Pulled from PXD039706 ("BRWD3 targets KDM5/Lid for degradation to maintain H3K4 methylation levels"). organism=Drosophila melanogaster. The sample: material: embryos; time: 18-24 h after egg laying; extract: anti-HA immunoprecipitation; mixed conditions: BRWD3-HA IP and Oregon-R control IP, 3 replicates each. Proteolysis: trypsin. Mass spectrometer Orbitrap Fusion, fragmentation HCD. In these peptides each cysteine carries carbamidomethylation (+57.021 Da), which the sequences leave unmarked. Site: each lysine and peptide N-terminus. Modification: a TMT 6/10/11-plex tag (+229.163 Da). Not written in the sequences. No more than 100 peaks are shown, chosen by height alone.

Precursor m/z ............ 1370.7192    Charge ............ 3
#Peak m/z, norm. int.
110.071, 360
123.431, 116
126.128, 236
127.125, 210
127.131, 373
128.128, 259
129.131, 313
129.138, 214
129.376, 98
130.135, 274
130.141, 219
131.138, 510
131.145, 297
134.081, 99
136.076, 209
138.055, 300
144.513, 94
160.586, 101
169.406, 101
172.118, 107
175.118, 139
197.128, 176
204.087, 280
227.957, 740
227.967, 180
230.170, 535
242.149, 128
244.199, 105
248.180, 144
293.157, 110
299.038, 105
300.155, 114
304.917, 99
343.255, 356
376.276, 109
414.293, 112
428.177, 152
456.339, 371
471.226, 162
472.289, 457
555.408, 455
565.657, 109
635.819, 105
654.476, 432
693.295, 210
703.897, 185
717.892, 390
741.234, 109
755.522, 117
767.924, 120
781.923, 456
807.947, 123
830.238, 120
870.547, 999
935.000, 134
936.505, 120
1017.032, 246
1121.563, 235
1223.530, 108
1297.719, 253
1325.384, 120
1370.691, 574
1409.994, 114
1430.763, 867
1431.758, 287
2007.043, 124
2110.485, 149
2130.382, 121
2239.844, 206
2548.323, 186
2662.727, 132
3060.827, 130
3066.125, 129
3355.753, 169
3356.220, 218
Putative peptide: LLVVTDPNTDHQPIMEASYVNIPVIAFTNTDSPLR (good)
Calculated monoisotopic mass: 4109.1346 Da; Error: +0.3 ppm; Matched intensity: 63%; Backbone bonds with an ion: 15 of 34; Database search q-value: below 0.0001
Fragment assignments: 870.547 b6, 1430.763 y13, 230.170 tag ion, 131.138 reporter, 472.289 y4, 781.923 b12 2+, 555.408 b3, 654.476 b4, 717.892 b11 2+, 127.131 reporter, 456.339 b2, 110.071 imm. H, 343.255 b1, 129.131 reporter, 131.145 reporter, 1431.758 y13 isotope, 130.135 reporter, 128.128 reporter, 1297.719 b10, 1017.032 b16 2+, 126.128 reporter, 1121.563 y10, 130.141 reporter, 129.138 reporter, 127.125 reporter, 693.295 internal-PNTDHQ, 136.076 imm. Y, 2548.323 y23, 197.128 internal-PV, 471.226 internal-PIME, 428.177 internal-TDPN, 175.118 y1, 2007.043 y18, 755.522 b5